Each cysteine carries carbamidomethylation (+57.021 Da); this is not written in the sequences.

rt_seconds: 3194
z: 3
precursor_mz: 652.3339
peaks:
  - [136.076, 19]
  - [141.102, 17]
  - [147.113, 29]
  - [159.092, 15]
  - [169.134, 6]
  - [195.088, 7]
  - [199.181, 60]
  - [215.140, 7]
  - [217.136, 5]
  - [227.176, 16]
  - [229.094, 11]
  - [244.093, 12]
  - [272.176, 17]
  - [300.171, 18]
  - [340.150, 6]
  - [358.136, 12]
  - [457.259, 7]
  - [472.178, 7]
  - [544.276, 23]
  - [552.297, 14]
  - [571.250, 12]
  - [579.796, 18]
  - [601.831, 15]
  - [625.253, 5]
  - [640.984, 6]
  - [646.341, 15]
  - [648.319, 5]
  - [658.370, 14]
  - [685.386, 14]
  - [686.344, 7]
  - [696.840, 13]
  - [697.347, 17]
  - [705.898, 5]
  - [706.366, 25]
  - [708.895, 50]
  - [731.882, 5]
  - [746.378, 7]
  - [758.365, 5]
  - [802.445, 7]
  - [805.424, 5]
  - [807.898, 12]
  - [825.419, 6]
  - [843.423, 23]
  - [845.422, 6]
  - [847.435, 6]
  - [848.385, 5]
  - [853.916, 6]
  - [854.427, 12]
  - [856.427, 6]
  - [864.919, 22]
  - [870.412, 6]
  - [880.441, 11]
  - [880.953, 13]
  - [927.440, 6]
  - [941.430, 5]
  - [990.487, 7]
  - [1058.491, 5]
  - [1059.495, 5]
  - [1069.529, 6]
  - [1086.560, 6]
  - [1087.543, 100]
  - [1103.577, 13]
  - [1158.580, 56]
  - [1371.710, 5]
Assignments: [(147.113, "y1+"), (706.366, "y6+"), (843.423, "y7+"), (990.487, "y8+"), (1087.543, "y9+"), (544.276, "y9++"), (1158.580, "y10+"), (579.796, "y10++"), (1371.710, "y12+"), (686.344, "y12++"), (807.898, "y14++"), (864.919, "y15++"), (227.176, "b2+"), (825.419, "y7-H2O+"), (1069.529, "y9-H2O+"), (199.181, "a2+"), (646.341, "precursor-H2O+++"), (215.140, "LT internal"), (229.094, "NN internal"), (244.093, "NE internal"), (358.136, "NNE internal"), (472.178, "NNEN internal")]
Proposed peptide: LLNNENVAPFHSELTEK
Chance of being right: 99%
Modified residues: none; Monoisotopic mass: 1953.9796 Da; Precursor mass error: +0.1 ppm; Matched intensity: 53%; Observed mass: 1953.980 Da; Order taken from the database: N4-E5, N6-V7, S12-E16

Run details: The sample comes from Homo sapiens. Sample conditions: strain: U2OS; treatment: untreated; time: 0 h; extract: His10-SUMO-2 conjugate purification (denaturing). Cleavage enzyme: trypsin. MS2 fragmentation method: HCD.